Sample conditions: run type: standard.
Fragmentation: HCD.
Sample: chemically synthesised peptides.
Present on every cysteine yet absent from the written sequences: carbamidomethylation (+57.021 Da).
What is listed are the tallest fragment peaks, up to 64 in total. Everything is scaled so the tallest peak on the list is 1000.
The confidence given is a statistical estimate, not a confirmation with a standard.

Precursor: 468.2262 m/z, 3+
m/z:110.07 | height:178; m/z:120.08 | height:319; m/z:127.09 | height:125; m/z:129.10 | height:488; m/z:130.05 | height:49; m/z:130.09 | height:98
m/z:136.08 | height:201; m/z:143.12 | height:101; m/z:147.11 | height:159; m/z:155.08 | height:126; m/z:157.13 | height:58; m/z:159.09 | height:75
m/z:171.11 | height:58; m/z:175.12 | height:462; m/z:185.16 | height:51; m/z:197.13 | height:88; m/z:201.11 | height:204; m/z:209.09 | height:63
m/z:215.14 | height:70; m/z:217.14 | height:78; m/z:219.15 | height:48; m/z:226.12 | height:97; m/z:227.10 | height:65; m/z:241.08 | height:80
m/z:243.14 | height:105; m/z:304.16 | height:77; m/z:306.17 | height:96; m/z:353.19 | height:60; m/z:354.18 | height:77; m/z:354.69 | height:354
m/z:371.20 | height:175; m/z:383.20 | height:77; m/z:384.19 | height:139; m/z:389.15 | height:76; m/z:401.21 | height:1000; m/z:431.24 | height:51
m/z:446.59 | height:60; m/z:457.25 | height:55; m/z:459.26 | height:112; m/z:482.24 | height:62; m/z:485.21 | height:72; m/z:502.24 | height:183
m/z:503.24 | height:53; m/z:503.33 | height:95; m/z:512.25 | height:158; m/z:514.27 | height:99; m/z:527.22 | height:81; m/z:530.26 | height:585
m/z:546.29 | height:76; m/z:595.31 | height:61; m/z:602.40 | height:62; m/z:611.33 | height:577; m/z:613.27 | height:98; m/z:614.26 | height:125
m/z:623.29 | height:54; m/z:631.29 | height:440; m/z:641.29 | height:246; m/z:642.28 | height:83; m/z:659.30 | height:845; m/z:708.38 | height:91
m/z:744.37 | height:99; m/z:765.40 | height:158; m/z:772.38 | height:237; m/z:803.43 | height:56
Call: NKQMEIEEPER
Chance of being right: 99%
Next best: n/a
Modified residues: none | Elemental formula: C57H95N17O22S | Mass error: +0.7 ppm | Bond coverage: 9 of 10 | Precursor neutral mass: 1401.657 Da | Order not fixed by the main ion series: N1-K2
Assigned peaks: 175.12 = y1, 304.16 = y2, 401.21 = y3, 201.11 = y3++, 530.26 = y4, 659.30 = y5, 772.38 = y6, 243.14 = b2, 371.20 = b3, 502.24 = b4, 631.29 = b5, 744.37 = b6, 383.20 = y3-H2O, 384.19 = y3-NH3, 512.25 = y4-H2O, 641.29 = y5-H2O, 226.12 = b2-NH3, 353.19 = b3-H2O, 354.18 = b3-NH3, 614.26 = b5-NH3, 209.09 = internal EP-H2O, 227.10 = internal EP, 389.15 = internal QME